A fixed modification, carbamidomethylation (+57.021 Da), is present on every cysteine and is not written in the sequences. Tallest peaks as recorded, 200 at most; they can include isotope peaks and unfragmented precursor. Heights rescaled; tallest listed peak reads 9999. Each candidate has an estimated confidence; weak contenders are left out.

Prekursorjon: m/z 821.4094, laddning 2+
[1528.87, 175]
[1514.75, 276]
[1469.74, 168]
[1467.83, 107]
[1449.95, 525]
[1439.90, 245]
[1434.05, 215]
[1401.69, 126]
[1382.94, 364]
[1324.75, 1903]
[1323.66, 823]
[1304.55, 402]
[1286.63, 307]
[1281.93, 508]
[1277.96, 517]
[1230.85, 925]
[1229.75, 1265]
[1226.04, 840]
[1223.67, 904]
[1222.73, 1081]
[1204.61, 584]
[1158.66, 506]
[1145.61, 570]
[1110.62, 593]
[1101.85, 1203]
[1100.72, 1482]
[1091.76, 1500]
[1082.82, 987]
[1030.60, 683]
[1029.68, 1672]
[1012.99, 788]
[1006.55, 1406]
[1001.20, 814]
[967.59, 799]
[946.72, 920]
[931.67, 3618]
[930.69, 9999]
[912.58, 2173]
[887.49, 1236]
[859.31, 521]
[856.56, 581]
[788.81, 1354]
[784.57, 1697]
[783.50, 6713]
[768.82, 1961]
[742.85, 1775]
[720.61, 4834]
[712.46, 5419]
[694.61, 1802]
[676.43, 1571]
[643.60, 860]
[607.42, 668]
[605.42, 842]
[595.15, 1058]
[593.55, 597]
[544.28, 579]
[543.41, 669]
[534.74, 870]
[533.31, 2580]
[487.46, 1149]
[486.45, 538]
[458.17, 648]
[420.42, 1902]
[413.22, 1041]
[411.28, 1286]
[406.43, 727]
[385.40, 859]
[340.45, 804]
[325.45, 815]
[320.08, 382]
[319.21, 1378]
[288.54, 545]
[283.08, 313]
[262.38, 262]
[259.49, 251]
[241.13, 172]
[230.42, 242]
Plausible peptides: unidentified
Observed mass: 1640.804 Da

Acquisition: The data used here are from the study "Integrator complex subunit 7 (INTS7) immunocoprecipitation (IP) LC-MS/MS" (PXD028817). The sample analysed here came from Mus musculus. Protease: trypsin. Data acquired on LTQ Orbitrap Velos. Fragments were measured at unit resolution, so match them within 0.5 m/z.